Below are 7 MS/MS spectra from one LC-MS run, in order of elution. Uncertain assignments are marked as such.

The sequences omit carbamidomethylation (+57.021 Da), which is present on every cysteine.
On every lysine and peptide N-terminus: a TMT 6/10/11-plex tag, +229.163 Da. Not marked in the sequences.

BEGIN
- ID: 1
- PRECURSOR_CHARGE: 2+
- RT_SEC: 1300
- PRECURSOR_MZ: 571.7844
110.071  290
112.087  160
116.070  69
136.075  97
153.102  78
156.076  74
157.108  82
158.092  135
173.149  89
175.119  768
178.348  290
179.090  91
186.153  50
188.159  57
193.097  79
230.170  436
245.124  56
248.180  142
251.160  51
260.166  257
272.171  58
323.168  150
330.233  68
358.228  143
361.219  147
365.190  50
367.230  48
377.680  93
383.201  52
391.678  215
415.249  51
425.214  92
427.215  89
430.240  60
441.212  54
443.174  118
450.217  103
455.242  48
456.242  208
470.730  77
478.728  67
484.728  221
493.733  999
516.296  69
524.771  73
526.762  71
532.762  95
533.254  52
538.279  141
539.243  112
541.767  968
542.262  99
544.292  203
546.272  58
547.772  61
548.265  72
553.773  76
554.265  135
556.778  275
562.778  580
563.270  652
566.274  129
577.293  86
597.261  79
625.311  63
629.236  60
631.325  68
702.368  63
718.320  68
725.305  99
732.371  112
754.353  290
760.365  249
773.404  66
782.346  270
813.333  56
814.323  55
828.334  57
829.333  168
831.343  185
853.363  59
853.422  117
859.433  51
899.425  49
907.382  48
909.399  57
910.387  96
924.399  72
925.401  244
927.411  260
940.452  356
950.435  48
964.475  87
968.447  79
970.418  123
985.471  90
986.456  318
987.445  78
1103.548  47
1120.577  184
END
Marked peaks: 175.119 = y_1 +R, 361.219 = y_3 +VS, 358.228 = b_1 +Q, 415.249 = b_2 +G, 544.292 = b_3 +E, 631.325 = b_4 +S, 782.346 = b_5 +E[Cation:Na], 968.447 = b_7 +VS, 157.108 = y_1-H2O, 158.092 = y_1-NH3, 245.124 = y_2-NH3, 950.435 = b_7-H2O, 330.233 = a_1, 516.296 = a_3, 754.353 = a_5, 940.452 = a_7, 562.778 = precursor-H2O++, 563.270 = precursor-NH3++, 112.087 = immonium R-NH3, 230.170 = intact tag
ID: QGESEVSR, carrying a sodium ion in place of a proton (+21.982 Da) at an undetermined site 90%

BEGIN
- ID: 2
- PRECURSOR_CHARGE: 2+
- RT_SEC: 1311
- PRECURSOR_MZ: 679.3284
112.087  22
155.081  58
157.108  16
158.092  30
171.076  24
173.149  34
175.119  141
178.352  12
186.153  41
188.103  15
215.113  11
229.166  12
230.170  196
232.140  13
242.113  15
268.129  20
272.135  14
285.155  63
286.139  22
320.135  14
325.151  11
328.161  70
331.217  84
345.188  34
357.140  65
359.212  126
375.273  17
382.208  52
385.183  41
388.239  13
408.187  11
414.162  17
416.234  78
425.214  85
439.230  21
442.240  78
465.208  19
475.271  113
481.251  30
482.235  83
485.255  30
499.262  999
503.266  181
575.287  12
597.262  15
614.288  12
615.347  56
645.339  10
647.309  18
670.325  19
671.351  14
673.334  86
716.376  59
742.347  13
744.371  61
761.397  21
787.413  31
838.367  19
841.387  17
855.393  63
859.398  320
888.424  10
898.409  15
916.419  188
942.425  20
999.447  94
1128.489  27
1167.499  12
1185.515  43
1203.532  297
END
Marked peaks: 175.119 = y_1 +R, 232.140 = y_2 +G, 345.188 = y_3 +P[Oxidation], 442.240 = y_4 +P, 499.262 = y_5 +G, 614.288 = y_6 +D, 742.347 = y_8 +GA, 855.393 = y_9 +P[Oxidation], 942.425 = y_10 +S, 999.447 = y_11 +G, 359.212 = b_1 +E, 416.234 = b_2 +G, 503.266 = b_3 +S, 673.334 = b_5 +P[Oxidation]G, 744.371 = b_6 +A, 859.398 = b_7 +D, 916.419 = b_8 +G, 157.108 = y_1-H2O, 158.092 = y_1-NH3, 215.113 = y_2-NH3, 328.161 = y_3-NH3, 425.214 = y_4-NH3, 482.235 = y_5-NH3, 597.262 = y_6-NH3, 838.367 = y_9-NH3, 485.255 = b_3-H2O, 841.387 = b_7-H2O, 898.409 = b_8-H2O, 331.217 = a_1, 388.239 = a_2, 475.271 = a_3, 645.339 = a_5, 716.376 = a_6, 888.424 = a_8, 670.325 = precursor-H2O++, 155.081 = internal GP, 171.076 = internal P[Oxidation]G, 242.113 = internal P[Oxidation]GA, 268.129 = internal GPP[Oxidation], 325.151 = internal GPP[Oxidation]G, 357.140 = internal P[Oxidation]GAD, 414.162 = internal P[Oxidation]GADG, 112.087 = immonium R-NH3, 230.170 = intact tag
ID: EGSP[Oxidation]GADGPP[Oxidation]GR 90%
PTMs: oxidation on P4 and oxidation on P10; Elemental formula: C52[13C]4H89N16[15N]O22; Precursor mass error: -3.7 ppm; Bonds covered: 11 of 11

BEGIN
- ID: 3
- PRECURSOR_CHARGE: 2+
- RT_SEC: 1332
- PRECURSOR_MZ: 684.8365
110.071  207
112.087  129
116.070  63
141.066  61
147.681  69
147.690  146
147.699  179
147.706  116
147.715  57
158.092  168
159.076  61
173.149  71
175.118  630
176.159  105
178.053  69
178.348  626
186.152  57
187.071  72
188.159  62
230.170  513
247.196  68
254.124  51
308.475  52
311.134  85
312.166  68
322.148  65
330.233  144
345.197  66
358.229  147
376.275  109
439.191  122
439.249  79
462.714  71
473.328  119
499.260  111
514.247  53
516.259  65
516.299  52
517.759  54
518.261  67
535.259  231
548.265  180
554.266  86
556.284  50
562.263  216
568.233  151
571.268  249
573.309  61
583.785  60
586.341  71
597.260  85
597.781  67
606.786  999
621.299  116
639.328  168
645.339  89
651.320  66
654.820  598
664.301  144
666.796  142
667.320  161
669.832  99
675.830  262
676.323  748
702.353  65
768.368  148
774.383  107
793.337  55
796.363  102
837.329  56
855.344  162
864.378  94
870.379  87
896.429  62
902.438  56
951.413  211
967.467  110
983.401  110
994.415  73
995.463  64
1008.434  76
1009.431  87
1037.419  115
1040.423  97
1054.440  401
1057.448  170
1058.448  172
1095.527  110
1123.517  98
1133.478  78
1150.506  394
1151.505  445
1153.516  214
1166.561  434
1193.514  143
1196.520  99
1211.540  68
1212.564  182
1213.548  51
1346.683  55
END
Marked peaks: 175.118 = y_1 +R, 573.309 = y_5, 702.353 = y_6 +E, 462.714 = y_8++ +AE[Cation:Na], 358.229 = b_1 +Q, 516.299 = b_3 +SA, 667.320 = b_4 +E[Cation:Na], 796.363 = b_5 +E, 995.463 = b_7 +QA, 1123.517 = b_8 +Q, 158.092 = y_1-NH3, 556.284 = y_5-NH3, 994.415 = y_9-NH3, 330.233 = a_1, 639.328 = a_4, 768.368 = a_5, 967.467 = a_7, 1095.527 = a_8, 675.830 = precursor-H2O++, 676.323 = precursor-NH3++, 112.087 = immonium R-NH3, 230.170 = intact tag
ID: QSAEEQAQAR + a sodium ion in place of a proton (+21.982 Da) (site open) 75%

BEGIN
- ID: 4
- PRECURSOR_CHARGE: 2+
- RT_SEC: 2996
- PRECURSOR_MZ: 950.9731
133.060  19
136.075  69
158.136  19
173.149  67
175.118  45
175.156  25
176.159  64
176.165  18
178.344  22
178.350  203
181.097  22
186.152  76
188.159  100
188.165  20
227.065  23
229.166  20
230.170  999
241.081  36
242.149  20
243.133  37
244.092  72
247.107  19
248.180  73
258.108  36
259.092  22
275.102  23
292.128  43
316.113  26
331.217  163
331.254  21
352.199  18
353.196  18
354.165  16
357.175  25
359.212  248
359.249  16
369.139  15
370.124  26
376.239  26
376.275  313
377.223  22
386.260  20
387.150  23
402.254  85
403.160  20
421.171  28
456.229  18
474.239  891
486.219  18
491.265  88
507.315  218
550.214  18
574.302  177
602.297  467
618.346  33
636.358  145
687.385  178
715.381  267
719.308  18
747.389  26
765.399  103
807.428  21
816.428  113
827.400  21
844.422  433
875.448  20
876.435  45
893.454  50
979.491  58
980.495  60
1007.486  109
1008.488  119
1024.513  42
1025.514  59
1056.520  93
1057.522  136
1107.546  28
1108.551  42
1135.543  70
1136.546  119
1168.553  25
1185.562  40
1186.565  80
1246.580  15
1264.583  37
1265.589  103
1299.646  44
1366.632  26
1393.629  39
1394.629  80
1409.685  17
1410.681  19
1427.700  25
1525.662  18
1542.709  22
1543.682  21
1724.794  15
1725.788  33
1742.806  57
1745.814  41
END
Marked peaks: 376.275 = y_1 +K, 507.315 = y_2 +M, 636.358 = y_3 +E, 765.399 = y_4 +E, 893.454 = y_5 +Q, 1056.520 = y_6 +Y, 1185.562 = y_7 +E, 359.212 = b_1 +E, 474.239 = b_2 +D, 602.297 = b_3 +Q, 715.381 = b_4 +L, 844.422 = b_5 +E, 1007.486 = b_6 +Y, 1135.543 = b_7 +Q, 1264.583 = b_8 +E, 1393.629 = b_9 +E, 359.249 = y_1-NH3, 618.346 = y_3-H2O, 747.389 = y_4-H2O, 875.448 = y_5-H2O, 876.435 = y_5-NH3, 1409.685 = y_9-NH3, 456.229 = b_2-H2O, 827.400 = b_5-NH3, 1246.580 = b_8-H2O, 331.217 = a_1, 574.302 = a_3, 687.385 = a_4, 816.428 = a_5, 979.491 = a_6, 1107.546 = a_7, 241.081 = internal EE-H2O, 242.149 = internal QL, 243.133 = internal LE, 244.092 = internal DQ, 258.108 = internal QE, 259.092 = internal EE, 292.128 = internal YQ, 357.175 = internal DQL, 369.139 = internal QEE-H2O, 387.150 = internal QEE, 403.160 = internal EYQ-H2O, 421.171 = internal EYQ, 486.219 = internal DQLE, 550.214 = internal EYQE, 136.075 = immonium Y, 230.170 = intact tag, 980.495 = a_6 isotope, 1008.488 = b_6 isotope, 1057.522 = y_6 isotope, 1108.551 = a_7 isotope, 1136.546 = b_7 isotope, 1186.565 = y_7 isotope, 1265.589 = b_8 isotope, 1394.629 = b_9 isotope, 1410.681 = y_9-NH3 isotope
ID: EDQLEYQEEMK at M+1 99%
PTMs: only the fixed ones; Elemental formula: C76[13C]8H132N16[15N]2O29S; Bonds covered: 10 of 10

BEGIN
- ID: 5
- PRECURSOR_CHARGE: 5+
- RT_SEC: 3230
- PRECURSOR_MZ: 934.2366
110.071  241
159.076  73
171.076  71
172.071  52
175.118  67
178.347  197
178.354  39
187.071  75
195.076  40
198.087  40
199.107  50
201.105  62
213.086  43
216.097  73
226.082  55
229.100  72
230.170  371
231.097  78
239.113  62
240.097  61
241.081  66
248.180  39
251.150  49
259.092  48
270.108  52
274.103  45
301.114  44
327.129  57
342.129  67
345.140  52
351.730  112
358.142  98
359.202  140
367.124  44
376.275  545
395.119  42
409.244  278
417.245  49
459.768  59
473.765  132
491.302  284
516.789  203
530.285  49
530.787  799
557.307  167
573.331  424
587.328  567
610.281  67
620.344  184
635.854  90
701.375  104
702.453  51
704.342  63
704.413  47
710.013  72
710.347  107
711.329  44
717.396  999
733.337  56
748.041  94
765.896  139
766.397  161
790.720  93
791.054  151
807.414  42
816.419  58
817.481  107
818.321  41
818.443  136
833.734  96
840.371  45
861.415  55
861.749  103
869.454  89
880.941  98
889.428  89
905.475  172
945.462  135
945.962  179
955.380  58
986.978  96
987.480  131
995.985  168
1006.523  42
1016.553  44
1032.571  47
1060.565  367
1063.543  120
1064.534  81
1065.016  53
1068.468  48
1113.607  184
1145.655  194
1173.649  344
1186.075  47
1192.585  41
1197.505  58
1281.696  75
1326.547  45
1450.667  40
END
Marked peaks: 376.275 = y_1 +K, 491.302 = y_2 +D, 620.344 = y_3 +E, 717.396 = y_4 +P, 359.202 = y_4++, 818.443 = y_5 +T, 905.475 = y_6 +S, 1006.523 = y_7 +T, 1063.543 = y_8 +G, 1192.585 = y_9 +E, 702.453 = b_2 +KD, 351.730 = b_2++, 817.481 = b_3 +D, 409.244 = b_3++, 473.765 = b_4++ +E, 1060.565 = b_5 +N, 530.787 = b_5++, 1173.649 = b_6 +I, 587.328 = b_6++, 635.854 = b_7++ +P, 701.375 = b_8++ +M, 765.896 = b_9++ +E, 816.419 = b_10++ +T, 880.941 = b_11++ +E, 945.462 = b_12++ +E, 995.985 = b_13++ +T, 710.013 = b_14+++ +H, 790.720 = b_16+++ +LE, 833.734 = b_17+++ +E, 807.414 = b_10-H2O++, 986.978 = b_13-H2O++, 987.480 = b_13-NH3++, 1450.667 = b_21-NH3++, 1032.571 = a_5, 1145.655 = a_6, 159.076 = internal GT, 187.071 = internal GE, 198.087 = internal SQ-H2O, 199.107 = internal TP, 201.105 = internal PM-CO, 213.086 = internal ET-H2O, 216.097 = internal SQ, 229.100 = internal PM, 231.097 = internal ET, 239.113 = internal TH, 241.081 = internal EE-H2O, 251.150 = internal HL, 259.092 = internal EE, 301.114 = internal QN[Deamidated]G, 327.129 = internal ESQ-H2O, 342.129 = internal PED, 345.140 = internal ESQ, 358.142 = internal PME, 110.071 = immonium H, 230.170 = intact tag, 710.347 = b_14+++ isotope, 766.397 = b_9++ isotope, 791.054 = b_16+++ isotope, 945.962 = b_12++ isotope
ID: KDDENIPMETEETHLEETTESQQN[Deamidated]GEEGTSTPEDK at M+1 70% / KDDENIPMETEETHLEETTESQQNGEEGTSTPEDK at M+2 10%

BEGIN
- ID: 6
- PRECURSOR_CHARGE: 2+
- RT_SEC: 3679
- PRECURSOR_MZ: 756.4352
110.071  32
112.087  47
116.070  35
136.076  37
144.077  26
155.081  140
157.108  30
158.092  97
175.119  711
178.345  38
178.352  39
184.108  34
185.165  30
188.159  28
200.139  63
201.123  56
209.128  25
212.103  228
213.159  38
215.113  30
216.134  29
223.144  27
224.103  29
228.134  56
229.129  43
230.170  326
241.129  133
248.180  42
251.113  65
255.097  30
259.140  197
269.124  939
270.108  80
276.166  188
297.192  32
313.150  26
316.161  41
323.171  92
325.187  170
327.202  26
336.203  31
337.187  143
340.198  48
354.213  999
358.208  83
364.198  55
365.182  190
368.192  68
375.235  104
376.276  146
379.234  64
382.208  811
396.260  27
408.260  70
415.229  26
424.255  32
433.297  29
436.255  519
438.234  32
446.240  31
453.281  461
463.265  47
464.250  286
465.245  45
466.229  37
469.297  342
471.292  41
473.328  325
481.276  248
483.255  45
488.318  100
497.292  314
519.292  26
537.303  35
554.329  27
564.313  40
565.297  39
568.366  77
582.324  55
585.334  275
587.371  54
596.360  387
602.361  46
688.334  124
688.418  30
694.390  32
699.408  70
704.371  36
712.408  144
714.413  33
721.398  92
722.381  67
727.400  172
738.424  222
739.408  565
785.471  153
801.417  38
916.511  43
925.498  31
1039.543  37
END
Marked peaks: 376.276 = y_1 +K, 473.328 = y_2 +P, 587.371 = y_3 +N, 688.418 = y_4 +T, 785.471 = y_5 +P, 916.511 = y_6 +M, 497.292 = b_3 +D[Dehydrated]GI, 596.360 = b_4 +V, 727.400 = b_5 +M, 925.498 = b_7 +PT, 1039.543 = b_8 +N, 469.297 = a_3, 568.366 = a_4, 699.408 = a_5, 230.170 = intact tag
ID: D[Dehydrated]GIVMPTNPK 85%
PTMs: dehydration on D1; Elemental formula: C62[13C]8H116N14[15N]2O18S; Precursor mass error: -1.6 ppm; Bonds covered: 7 of 9

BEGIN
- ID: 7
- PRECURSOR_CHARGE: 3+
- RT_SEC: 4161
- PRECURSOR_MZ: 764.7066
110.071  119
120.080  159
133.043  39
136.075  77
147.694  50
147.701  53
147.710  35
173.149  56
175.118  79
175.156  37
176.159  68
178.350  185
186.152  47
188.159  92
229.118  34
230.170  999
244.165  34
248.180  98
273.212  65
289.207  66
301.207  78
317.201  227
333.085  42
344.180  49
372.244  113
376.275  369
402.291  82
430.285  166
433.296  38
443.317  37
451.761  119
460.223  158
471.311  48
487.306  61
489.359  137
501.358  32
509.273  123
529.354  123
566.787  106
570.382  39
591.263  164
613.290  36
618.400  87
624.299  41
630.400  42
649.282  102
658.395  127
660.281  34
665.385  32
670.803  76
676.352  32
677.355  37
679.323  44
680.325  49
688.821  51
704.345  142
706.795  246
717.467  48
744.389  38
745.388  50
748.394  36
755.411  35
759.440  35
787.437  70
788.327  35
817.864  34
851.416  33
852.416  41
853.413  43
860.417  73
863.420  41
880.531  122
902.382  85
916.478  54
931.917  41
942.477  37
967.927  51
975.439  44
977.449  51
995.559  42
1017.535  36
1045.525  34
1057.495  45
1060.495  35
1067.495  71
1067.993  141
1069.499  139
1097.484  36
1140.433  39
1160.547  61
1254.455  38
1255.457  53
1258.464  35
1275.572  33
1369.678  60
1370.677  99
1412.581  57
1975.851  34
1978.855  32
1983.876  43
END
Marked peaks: 376.275 = y_1 +K, 489.359 = y_2 +L, 618.400 = y_3 +E, 717.467 = y_4 +V, 880.531 = y_5 +Y, 1017.535 = y_6 +D[Cation:Na], 509.273 = y_6++, 566.787 = y_7++ +D, 624.299 = y_8++ +D, 688.821 = y_9++ +E, 817.864 = y_11++ +EE, 931.917 = y_13++ +VE, 317.201 = b_1 +S, 430.285 = b_2 +I, 529.354 = b_3 +V, 658.395 = b_4 +E, 787.437 = b_5 +E, 916.478 = b_6 +E, 1045.525 = b_7 +E, 1160.547 = b_8 +D, 1275.572 = b_9 +D, 1412.581 = b_10 +D[Cation:Na], 289.207 = a_1, 402.291 = a_2, 501.358 = a_3, 630.400 = a_4, 759.440 = a_5, 136.075 = immonium Y, 230.170 = intact tag
ID: SIVEEEEDDDYVELK + a sodium ion in place of a proton (+21.982 Da) (site open) 90%

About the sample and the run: Organisms in this study: Homo sapiens and Mus musculus. Sample conditions: material: patient-derived xenograft tumor; clinical group: ER-positive breast cancer; fraction: 04. Protease used: trypsin. Recorded with HCD fragmentation (instrument: LTQ Orbitrap).